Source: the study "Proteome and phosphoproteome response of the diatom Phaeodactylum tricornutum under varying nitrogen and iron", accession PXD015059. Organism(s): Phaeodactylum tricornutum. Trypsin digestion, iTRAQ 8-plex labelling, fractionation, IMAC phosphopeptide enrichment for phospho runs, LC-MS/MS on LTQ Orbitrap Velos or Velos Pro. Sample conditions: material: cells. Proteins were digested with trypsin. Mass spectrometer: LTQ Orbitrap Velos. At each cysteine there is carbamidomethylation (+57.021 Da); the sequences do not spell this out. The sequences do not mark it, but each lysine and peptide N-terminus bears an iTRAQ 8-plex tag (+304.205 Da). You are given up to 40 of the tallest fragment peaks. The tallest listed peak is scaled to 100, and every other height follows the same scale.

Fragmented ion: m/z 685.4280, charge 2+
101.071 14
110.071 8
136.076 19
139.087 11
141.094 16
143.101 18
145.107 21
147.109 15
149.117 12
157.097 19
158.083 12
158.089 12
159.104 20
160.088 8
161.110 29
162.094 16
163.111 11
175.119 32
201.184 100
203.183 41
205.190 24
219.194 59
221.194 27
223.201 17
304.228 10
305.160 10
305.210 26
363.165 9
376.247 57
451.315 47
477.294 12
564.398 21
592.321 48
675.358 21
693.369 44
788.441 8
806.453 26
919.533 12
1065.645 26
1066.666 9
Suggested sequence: ATDTILK
Assignment confidence: near certain, 99%
Elemental formula: C47[13C]14H108N14[15N]2O18
Theoretical neutral mass: 1368.8438 Da
Mass error: -1.7 ppm
Matched intensity: 34%
Bonds covered: 6 of 6
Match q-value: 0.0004
Observed mass: 1368.841 Da
Ions assigned:
101.071 14 none
110.071 8 none
136.076 19 none
139.087 11 none
141.094 16 none
143.101 18 none
145.107 21 none
147.109 15 none
149.117 12 none
157.097 19 none
158.083 12 none
158.089 12 none
159.104 20 none
160.088 8 none
161.110 29 none
162.094 16 none
163.111 11 none
175.119 32 none
201.184 100 none
203.183 41 none
205.190 24 none
219.194 59 none
221.194 27 none
223.201 17 none
304.228 10 none
305.160 10 none
305.210 26 intact tag
363.165 9 none
376.247 57 b1
451.315 47 y1
477.294 12 b2
564.398 21 y2
592.321 48 b3
675.358 21 b4-H2O
693.369 44 b4
788.441 8 b5-H2O
806.453 26 b5
919.533 12 b6
1065.645 26 none
1066.666 9 none